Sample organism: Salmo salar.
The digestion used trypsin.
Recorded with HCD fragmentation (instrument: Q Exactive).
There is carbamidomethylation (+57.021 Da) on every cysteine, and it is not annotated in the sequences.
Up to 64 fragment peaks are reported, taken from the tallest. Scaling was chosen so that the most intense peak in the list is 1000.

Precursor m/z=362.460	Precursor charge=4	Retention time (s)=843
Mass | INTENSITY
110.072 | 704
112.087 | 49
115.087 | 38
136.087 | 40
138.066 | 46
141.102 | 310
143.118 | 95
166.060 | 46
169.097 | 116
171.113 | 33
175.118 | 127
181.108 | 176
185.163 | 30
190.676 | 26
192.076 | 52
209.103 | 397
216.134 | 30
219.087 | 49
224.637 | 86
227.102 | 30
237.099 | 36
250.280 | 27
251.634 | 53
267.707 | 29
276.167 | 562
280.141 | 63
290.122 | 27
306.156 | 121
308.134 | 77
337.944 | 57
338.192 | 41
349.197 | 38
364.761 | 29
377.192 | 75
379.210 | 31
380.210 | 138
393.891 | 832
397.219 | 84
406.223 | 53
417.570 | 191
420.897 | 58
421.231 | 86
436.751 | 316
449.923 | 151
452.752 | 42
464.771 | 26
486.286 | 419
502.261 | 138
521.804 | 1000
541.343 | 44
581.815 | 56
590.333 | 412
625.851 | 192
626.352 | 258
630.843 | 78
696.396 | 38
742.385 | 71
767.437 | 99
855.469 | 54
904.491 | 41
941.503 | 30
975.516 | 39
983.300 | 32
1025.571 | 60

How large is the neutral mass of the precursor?
From (m/z − 1.00728) × 4 we get 1445.811 Da.

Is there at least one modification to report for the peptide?
Negative.

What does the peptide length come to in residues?
A total of 13 residues.

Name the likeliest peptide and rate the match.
{"VPAHAVITRPETR": "firm"}

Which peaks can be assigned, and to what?
110.072 imm. H; 112.087 imm. R-NH3; 141.102 PA-CO internal; 143.118 AV-CO internal; 169.097 PA internal; 171.113 AV internal; 175.118 y1; 181.108 AH-CO internal; 209.103 AH internal; 227.102 PE internal; 251.634 y4++; 276.167 y2; 280.141 AHA internal; 306.156 PAH internal; 377.192 PAHA internal; 379.210 AHAV internal; 380.210 y6++; 393.891 y10+++; 417.570 y11+++; 436.751 y7++; 449.923 y12+++; 464.771 b9-NH3++; 486.286 y8++; 502.261 y4; 581.815 y10-NH3++; 590.333 y10++; 625.851 y11++; 626.352 y11++ M+1; 742.385 y6-NH3; 855.469 y7-NH3